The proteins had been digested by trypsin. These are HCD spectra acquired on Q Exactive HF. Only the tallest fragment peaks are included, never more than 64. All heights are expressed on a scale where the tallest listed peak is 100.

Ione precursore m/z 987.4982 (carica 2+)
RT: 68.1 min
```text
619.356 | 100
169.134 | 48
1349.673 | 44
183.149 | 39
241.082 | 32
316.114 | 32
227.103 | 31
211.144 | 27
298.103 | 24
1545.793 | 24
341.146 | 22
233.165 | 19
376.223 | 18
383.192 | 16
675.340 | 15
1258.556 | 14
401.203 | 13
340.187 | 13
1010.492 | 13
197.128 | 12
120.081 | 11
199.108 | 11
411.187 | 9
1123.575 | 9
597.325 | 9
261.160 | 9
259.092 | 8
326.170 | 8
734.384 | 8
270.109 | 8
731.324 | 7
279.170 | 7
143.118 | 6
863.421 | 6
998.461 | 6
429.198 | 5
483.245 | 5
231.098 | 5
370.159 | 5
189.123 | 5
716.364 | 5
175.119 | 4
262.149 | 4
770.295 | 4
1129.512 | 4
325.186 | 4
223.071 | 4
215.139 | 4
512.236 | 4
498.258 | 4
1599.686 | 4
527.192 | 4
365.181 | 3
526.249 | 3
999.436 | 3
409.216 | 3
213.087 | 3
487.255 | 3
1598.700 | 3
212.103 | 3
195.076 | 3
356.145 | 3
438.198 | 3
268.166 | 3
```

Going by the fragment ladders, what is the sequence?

The precursor m/z of 987.4982 at charge 2+ translates to a neutral mass of 1972.982 Da.

y ions in order from the C-terminus, measured from water plus a proton (19.018):
y1 175.119: +156.101 = R
y2 262.149: +87.030 = S
y3 409.216: +147.067 = F
y5 619.356: +210.140 = possibly L/I + P
y6 734.384: +115.028 = D
y7 863.421: +129.037 = E
y8 1010.492: +147.071 = F
y9 1123.575: +113.083 = L/I
y11 1349.673: +226.098 = possibly E + P
y13 1545.793: +196.120 = possibly P + V
Last y ion to whole peptide (MH+): 428.20 = a gap, left open

From the N-terminus, the b series, with one proton (1.007) as its origin:
b2 259.092: +258.085 = tentatively E + E
b3 316.114: +57.022 = G
b4 429.198: +113.084 = L/I
b5 526.249: +97.051 = P

b 526.249 plus y 1349.673 differs from the neutral mass plus two protons by 99.07 = V

Combined: <gap 258.085>GLPV<gap 226.098>LFED<gap 210.140>FSR. These steps give only the mass of each gap. Mass does not tell L from I, so L stands for either.

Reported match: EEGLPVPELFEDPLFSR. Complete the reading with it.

258.085 = EE (calculated 258.085)
226.098 = PE (calculated 226.095)
210.140 = PL (calculated 210.137)
Its calculated mass is 1972.978 Da, and the precursor gives 1972.982.

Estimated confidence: 0.99
Peak labels:
120.081,Imm-F
169.134,int. PV-CO
175.119,y1
183.149,int. LP-CO
197.128,int. PV
199.108,int. PE-CO
211.144,int. LP
213.087,int. DP
227.103,int. PE
231.098,a2
233.165,int. LF-CO
241.082,b2-H2O
259.092,b2
261.160,int. LF
262.149,y2
268.166,int. GLP
298.103,b3-H2O
316.114,b3
326.170,int. VPE
340.187,int. PEL
401.203,a4
409.216,y3
411.187,b4-H2O
429.198,b4
487.255,int. PELF
498.258,a5
526.249,b5
619.356,y5
675.340,y11^2
731.324,int. PELFED
734.384,y6
863.421,y7
1010.492,y8
1123.575,y9
1349.673,y11
1545.793,y13